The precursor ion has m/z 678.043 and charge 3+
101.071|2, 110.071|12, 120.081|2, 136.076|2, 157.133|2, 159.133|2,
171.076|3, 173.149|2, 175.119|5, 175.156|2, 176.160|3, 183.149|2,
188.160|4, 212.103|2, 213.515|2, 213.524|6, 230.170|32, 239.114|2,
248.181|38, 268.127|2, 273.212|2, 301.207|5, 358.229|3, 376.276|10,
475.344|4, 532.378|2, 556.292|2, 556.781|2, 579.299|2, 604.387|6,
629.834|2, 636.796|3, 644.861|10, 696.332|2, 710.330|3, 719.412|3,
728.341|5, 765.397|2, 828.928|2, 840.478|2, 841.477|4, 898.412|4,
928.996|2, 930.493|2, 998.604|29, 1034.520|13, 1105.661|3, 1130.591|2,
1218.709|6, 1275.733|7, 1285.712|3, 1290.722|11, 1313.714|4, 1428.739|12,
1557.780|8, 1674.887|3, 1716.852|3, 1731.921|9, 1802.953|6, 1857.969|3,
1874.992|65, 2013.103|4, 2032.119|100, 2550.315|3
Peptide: (tmt)-AGPK(tmt)ADGEEDEVK(tmt) [99%]
Monoisotopic mass: 2031.1093 Da; Explained intensity: 50%; Backbone bonds with an ion: 7 of 12; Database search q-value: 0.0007; Stretches of unproven order: P3-D6, G7-E9
Fragment ions: 376.276 [y1], 475.344 [y2], 604.387 [y3], 719.412 [y4], 1034.520 [y7], 1674.887 [y11], 1731.921 [y12], 301.207 [b1], 358.229 [b2], 998.604 [b6], 1313.714 [b9], 1428.739 [b10], 1557.780 [b11], 828.928 [b12²⁺], 273.212 [a1], 1285.712 [a9], 2032.119 [precursor], 230.170 [intact tag]

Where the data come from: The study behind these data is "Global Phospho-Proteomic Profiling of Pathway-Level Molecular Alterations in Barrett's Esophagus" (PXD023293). Sample species: Homo sapiens. Sample details: material: esophageal biopsy; multiplexed: Barrett's esophagus, paired adjacent normal and non-Barrett's control biopsies. Enzyme: trypsin. The spectra were recorded on Q Exactive HF-X. These are deconvoluted peaks, so an ion of higher charge, the precursor included, can appear at its 1+ m/z.